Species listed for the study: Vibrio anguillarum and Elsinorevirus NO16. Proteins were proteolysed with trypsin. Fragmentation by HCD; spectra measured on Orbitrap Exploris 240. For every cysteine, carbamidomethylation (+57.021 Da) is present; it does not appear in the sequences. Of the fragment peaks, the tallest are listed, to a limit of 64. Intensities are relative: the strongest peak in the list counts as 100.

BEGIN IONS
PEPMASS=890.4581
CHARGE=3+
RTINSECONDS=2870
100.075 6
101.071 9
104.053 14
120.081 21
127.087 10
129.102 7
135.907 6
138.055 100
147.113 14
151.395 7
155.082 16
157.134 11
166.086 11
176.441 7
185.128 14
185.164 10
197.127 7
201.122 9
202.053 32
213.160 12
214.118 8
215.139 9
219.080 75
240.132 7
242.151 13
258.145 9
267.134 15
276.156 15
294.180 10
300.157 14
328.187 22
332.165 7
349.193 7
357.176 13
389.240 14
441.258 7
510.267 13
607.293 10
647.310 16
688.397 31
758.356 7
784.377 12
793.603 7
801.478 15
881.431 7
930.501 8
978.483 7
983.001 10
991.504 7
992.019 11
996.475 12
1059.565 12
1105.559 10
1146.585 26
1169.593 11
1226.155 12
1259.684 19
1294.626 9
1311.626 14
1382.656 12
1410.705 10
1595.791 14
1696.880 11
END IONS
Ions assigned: nothing assigned
Possible identities: no reliable match
Observed mass: 2668.352 Da